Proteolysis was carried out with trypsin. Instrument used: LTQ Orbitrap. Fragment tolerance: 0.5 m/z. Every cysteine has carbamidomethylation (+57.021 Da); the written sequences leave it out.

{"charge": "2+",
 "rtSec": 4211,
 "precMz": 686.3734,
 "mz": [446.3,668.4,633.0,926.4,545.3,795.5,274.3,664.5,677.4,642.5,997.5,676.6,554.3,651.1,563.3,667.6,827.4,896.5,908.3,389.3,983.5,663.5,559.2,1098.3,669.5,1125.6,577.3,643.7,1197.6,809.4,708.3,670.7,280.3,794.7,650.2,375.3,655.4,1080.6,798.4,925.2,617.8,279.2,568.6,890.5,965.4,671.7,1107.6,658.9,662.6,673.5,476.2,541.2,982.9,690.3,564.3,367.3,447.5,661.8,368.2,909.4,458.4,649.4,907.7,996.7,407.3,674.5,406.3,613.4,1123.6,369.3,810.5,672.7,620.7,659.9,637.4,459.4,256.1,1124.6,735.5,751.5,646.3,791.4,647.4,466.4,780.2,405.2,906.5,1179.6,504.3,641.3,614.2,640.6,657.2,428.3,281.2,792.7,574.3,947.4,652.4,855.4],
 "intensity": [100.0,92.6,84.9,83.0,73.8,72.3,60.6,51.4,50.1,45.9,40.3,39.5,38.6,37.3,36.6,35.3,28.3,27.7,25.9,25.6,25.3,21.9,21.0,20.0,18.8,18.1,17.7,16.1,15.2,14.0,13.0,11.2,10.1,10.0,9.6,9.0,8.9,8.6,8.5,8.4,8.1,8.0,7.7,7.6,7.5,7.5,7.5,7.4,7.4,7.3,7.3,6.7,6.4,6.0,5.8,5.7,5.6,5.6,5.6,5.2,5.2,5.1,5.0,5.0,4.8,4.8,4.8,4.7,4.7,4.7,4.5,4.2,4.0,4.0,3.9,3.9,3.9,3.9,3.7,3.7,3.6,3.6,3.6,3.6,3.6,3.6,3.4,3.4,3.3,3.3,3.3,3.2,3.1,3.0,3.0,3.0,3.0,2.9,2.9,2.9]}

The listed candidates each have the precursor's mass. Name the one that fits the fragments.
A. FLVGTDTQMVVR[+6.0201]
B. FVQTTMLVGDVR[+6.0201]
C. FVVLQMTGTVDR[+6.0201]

B.

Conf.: almost certain
Fragment ions:
mz,ion
280.3,y2
375.3,b3
389.3,y7-H2O(2+)
458.4,b4-H2O
476.2,b4
559.2,b5-H2O
563.3,y10(2+)
577.3,b5
664.5,y6
677.4,precursor-H2O(2+)
690.3,b6-H2O
708.3,b6
795.5,y7
896.5,y8
997.5,y9
1107.6,y10-H2O
1125.6,y10